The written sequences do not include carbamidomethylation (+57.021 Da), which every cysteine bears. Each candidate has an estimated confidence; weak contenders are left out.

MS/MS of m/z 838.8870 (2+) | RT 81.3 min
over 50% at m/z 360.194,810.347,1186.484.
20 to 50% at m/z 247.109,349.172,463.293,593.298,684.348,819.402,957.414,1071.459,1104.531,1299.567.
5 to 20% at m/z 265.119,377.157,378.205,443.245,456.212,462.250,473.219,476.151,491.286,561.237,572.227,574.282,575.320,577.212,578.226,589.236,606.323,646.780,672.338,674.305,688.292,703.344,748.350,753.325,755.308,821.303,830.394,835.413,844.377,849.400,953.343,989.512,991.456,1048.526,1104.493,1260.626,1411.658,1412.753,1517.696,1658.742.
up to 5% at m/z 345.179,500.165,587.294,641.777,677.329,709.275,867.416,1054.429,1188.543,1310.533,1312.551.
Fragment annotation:
| m/z | ion |
|---|---|
| 349.172 | y_3+ |
| 462.250 | y_4+ |
| 593.298 | y_5+ |
| 753.325 | y_6+ |
| 810.347 | y_7+ |
| 957.414 | y_8+ |
| 1071.459 | y_9+ |
| 1186.484 | y_10+ |
| 1299.567 | y_11+ |
| 265.119 | b_2+ |
| 378.205 | b_3+ |
| 491.286 | b_4+ |
| 867.416 | b_7+ |
| 1054.429 | y_9-NH3+ |
| 641.777 | y_11-NH3++ |
| 748.350 | y_13-H2O++ |
| 247.109 | b_2-H2O+ |
| 360.194 | b_3-H2O+ |
| 463.293 | a_4+ |
Likeliest peptide: YTIIDNFGCMLDSK
Confidence: 99%
Calculated monoisotopic mass: 1675.7586 Da
Error: +0.5 ppm
Matched intensity: 55%
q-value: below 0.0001
Probably co-isolated: EVTSGVDAVFFYTNK, charge 2, m/z 838.91; its peaks: y_5+ 672.338, y_6+ 819.402, y_8+ 989.512, y_9+ 1104.531, y_11+ 1260.626

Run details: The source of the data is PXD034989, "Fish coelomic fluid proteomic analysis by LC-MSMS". Peptides were produced with trypsin as the protease. The experiment used timsTOF Pro as its mass spectrometer.